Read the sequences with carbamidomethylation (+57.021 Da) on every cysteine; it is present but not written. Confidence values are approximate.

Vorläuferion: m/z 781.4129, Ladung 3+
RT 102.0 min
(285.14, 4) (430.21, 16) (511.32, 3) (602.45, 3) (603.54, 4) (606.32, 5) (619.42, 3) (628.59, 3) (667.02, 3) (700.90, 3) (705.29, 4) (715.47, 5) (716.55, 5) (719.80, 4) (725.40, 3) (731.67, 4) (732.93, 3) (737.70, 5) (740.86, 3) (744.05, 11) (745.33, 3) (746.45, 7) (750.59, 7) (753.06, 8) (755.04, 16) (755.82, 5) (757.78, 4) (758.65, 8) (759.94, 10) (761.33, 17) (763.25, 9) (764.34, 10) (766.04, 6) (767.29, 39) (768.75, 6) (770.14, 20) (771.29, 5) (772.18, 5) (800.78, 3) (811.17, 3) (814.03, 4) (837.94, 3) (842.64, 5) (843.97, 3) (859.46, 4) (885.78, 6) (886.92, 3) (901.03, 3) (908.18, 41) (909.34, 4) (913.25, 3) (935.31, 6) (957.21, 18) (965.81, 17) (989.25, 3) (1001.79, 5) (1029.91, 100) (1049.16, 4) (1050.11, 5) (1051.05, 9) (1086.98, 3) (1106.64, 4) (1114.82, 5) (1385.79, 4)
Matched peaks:
430.21  y4
859.46  y16 2+
908.18  y17 2+ +P
965.81  y18 2+ +D
1029.91  y20 2+ +GA
744.05  y21 3+ +K[+43.0058]
285.14  b2 +LK[+43.0058]
957.21  b18 2+
511.32  b5-NH3
Top candidate: LK[+43.0058]GADPEDVITGAFKVLDPEGK (25%); or [+43.0058]-LKGADPEDVITGAFKVLDPEGK (15%)
Same sequence; the site is what is uncertain.

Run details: Source species: Mus musculus. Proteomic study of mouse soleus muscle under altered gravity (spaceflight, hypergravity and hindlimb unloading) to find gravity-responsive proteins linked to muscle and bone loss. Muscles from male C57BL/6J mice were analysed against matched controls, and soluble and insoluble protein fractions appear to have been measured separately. Sample conditions: strain: C57BL/6J; material: soleus muscle; treatment: hindlimb unloading. Digestion was done with trypsin. Spectra from LTQ Orbitrap Elite. Fragment m/z values are accurate only to about 0.5.